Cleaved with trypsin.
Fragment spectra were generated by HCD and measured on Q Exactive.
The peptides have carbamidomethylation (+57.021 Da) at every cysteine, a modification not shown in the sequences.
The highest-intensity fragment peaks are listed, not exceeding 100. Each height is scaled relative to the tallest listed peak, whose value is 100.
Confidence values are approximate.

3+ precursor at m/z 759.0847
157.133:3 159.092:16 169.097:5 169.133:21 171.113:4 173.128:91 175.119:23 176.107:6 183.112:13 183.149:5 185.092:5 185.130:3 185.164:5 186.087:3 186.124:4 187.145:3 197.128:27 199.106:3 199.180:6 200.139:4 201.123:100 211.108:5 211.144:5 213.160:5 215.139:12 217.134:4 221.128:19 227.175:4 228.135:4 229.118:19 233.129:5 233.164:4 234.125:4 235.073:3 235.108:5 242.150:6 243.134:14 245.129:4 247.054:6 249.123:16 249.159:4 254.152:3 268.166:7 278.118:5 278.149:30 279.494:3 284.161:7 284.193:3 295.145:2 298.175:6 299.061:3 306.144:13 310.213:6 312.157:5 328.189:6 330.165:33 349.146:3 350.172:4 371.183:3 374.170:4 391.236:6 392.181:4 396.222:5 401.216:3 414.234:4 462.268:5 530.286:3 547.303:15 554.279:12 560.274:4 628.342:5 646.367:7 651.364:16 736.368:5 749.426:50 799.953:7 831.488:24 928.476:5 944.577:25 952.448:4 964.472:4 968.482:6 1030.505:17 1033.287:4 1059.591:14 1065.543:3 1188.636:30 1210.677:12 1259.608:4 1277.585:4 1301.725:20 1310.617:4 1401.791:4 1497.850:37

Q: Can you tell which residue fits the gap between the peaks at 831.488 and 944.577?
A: The two peaks differ by 113.089; this matches leucine or isoleucine (L/I), residue mass 113.084.

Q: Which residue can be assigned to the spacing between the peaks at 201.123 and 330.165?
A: Peak-to-peak difference 129.042; matches glutamate (E), residue mass 129.043.

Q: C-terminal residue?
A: It is arginine (R).

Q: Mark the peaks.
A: 169.133 internal PV-CO, 171.113 internal IG, 173.128 a2, 175.119 y1, 183.112 b2-H2O, 185.164 internal VI-CO, 186.124 internal GK, 197.128 internal PV, 199.106 internal TP, 201.123 b2, 211.108 internal EV-H2O, 213.160 internal VI, 215.139 internal LE-CO, 221.128 internal TF-CO, 229.118 internal EV, 243.134 internal LE, 249.123 internal TF, 298.175 internal TPV, 310.213 internal PVI, 312.157 b3-H2O, 330.165 b3, 350.172 internal TFT, 414.234 internal DIGK, 530.286 b5, 547.303 y4, 554.279 internal PVIED, 646.367 y5, 651.364 y11++, 749.426 y13++, 799.953 y14++, 831.488 y7, 944.577 y8, 1059.591 y9, 1188.636 y10, 1301.725 y11, 1497.850 y13

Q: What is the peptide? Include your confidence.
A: SLEVTFTPVIEDIGKVLVCR
Estimated confidence: 99%
Other contenders: none in contention

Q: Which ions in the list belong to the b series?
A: b2, b3 and b5.